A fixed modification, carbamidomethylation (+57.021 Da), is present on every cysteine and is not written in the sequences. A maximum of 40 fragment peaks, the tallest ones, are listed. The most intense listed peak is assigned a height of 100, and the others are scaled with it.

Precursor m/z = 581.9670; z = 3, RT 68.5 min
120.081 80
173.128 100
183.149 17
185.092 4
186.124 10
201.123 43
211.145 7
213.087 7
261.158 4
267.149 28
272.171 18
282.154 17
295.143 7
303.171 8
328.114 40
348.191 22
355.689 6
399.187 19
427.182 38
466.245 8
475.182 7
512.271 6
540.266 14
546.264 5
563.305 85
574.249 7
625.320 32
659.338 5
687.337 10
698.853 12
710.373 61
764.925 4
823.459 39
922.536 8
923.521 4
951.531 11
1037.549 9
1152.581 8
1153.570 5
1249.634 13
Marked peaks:
* 272.171 = y_2
* 563.305 = y_5
* 282.154 = y_5 2+
* 710.373 = y_6
* 355.689 = y_6 2+
* 823.459 = y_7
* 922.536 = y_8
* 1037.549 = y_9
* 1152.581 = y_10
* 1249.634 = y_11
* 625.320 = y_11 2+
* 698.853 = y_12 2+
* 201.123 = b_2
* 348.191 = b_3
* 173.128 = a_2
* 185.092 = int. PD-CO
* 213.087 = int. PD
* 261.158 = int. LF
* 267.149 = int. FF-CO
* 295.143 = int. FF
* 328.114 = int. PDD
* 427.182 = int. PDDV
* 475.182 = int. FPDD
* 540.266 = int. PDDVI
* 687.337 = int. PDDVIF
* 120.081 = imm F
Possible peptides:
- SLFFPDDVIFPGHPR [99%]
Modifications: none
Chemical formula: C84H118N20O21
Theoretical neutral mass: 1742.8780 Da
Precursor error: +0.6 ppm
Bond coverage: 10 of 14
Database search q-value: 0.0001
Taxon: Psylliodes chrysocephalus
Precursor neutral mass: 1742.879 Da
Residues whose order the peaks leave open: S1-L2, P11-H13, P14-R15

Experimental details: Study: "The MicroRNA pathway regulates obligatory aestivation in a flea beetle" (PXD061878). Sample organism: Psylliodes chrysocephalus. Conditions of this sample: material: whole body, adult females (pool of 4). Digestion of the proteins employed trypsin. Instrument: Q Exactive (fragmentation by HCD).